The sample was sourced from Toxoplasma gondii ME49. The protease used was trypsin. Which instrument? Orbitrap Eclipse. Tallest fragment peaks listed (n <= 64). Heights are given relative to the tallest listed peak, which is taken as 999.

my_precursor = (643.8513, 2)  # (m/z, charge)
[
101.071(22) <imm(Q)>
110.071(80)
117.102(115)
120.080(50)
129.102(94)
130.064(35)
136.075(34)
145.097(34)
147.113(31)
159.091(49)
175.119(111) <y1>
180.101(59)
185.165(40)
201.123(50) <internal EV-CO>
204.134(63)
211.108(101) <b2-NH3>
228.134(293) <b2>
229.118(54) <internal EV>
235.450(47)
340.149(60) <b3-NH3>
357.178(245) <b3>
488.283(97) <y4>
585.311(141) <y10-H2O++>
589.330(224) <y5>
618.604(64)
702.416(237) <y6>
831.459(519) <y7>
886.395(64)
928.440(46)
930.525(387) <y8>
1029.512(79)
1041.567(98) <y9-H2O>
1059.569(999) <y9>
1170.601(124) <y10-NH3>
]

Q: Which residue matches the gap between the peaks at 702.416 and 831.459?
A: Gap 129.043: glutamate (E), residue mass 129.043.

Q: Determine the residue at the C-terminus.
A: R (arginine).

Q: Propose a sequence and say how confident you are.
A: VQEVELTALER (confidence 99%)

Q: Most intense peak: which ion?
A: The peak at m/z 1059.569 is assigned to y9, which represents the last 9 residues (EVELTALER), charge 1+.